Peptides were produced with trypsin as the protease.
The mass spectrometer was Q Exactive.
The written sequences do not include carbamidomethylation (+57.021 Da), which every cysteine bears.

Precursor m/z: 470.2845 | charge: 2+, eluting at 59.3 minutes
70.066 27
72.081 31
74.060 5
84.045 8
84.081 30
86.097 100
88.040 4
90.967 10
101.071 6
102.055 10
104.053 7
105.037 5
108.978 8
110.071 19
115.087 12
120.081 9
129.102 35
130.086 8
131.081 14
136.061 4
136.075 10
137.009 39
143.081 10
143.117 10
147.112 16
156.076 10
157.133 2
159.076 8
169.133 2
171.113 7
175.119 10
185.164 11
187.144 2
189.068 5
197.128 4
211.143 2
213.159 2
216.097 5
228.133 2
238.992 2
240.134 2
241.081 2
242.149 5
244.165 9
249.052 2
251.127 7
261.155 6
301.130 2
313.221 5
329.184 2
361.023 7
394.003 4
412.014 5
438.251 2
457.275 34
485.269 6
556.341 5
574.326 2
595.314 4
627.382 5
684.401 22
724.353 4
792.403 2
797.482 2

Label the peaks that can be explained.
m/z 70.07: immonium P
m/z 72.08: immonium V
m/z 84.08: immonium K-17
m/z 86.10: immonium L/I
m/z 115.09: a_2
m/z 129.10: y_1-18
m/z 130.09: y_1-17
m/z 143.08: b_2
m/z 143.12: int(LG-28)
m/z 147.11: y_1
m/z 169.13: int(VP-28)
m/z 171.11: int(LG)
m/z 197.13: int(VP)
m/z 228.13: int(GAV)
m/z 242.15: int(ALG)
m/z 261.16: y_3
m/z 457.28: y_5
m/z 556.34: y_6
m/z 627.38: y_7
m/z 684.40: y_8
m/z 797.48: y_9

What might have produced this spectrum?
AALGAVPVGGK
Confidence: high, 99%